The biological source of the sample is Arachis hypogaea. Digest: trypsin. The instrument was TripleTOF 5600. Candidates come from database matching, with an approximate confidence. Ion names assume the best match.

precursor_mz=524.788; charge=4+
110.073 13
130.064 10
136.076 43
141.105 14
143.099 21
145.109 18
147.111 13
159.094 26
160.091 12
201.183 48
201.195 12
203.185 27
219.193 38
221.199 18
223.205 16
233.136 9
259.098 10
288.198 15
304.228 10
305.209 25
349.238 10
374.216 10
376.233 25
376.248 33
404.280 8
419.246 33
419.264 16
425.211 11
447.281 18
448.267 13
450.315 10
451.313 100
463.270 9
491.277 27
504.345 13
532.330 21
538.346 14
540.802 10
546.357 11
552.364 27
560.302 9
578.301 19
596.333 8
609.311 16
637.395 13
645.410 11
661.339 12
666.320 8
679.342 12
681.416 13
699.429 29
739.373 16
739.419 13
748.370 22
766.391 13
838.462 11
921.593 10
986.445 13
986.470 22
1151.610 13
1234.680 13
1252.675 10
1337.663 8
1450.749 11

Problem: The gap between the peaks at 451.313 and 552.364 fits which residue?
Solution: They sit 101.051 apart, and that matches threonine (T) (residue mass 101.048).

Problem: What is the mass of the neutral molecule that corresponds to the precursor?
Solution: 2095.123 Da, from (m/z − 1.00728) × 4.

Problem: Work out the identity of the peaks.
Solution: 136.076 = imm. Y | 305.209 = whole tag | 376.248 = b1 | 419.264 = y5-H2O^2 | 451.313 = y1 | 491.277 = b2 | 552.364 = y2 | 560.302 = b3-H2O | 578.301 = b3 | 661.339 = b4-H2O | 681.416 = y3-H2O | 699.429 = y3 | 748.370 = b5-H2O | 766.391 = b5 | 986.470 = b7

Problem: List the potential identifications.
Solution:
* [iTRAQ8plex]-AN[Deamidated]STSYGLAAGVFTK[iTRAQ8plex] (prob. 0.99)

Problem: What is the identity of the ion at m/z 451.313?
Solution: m/z 451.313 is y1: the last residue (K), charge 1+.

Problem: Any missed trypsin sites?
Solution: No, none.

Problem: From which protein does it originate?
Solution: aldehyde dehydrogenase (NAD(+)) (Ahy_A05g022516, A0A445D0R5), residues 461 to 475.